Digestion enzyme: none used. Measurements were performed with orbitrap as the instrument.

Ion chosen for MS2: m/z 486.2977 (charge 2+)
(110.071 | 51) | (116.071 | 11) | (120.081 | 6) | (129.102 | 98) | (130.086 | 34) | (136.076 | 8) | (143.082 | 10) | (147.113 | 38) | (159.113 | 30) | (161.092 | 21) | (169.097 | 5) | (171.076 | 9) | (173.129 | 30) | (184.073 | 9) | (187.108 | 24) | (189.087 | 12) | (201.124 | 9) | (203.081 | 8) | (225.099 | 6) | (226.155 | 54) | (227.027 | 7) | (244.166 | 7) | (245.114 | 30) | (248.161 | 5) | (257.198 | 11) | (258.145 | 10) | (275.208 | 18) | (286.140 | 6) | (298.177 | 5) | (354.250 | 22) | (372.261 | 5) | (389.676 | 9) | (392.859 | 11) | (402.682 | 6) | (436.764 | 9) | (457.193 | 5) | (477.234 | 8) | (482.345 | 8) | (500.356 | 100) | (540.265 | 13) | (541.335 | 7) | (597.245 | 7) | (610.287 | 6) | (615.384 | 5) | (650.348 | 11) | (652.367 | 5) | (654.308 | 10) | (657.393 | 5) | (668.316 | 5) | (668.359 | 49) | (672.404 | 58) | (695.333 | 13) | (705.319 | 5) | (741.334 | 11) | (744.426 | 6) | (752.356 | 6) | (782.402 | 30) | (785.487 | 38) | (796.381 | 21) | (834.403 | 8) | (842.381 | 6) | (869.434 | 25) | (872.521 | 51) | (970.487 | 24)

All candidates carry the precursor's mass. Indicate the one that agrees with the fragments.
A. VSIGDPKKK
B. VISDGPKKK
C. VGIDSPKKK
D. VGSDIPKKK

Option: A; peptide: VSIGDPKKK.

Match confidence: near certain
Annotated peaks:
ion	m/z
y1 +K	147.113
y2 +K	275.208
y4 +PK	500.356
y5 +D	615.384
y6 +G	672.404
y7 +I	785.487
y8 +S	872.521
y8++	436.764
b2 +VS	187.108
y1-H2O	129.102
y1-NH3	130.086
y2-H2O	257.198
y4-H2O	482.345
b2-H2O	169.097
a2	159.113
internal SIG	258.145
internal IGD	286.140
internal PKK	354.250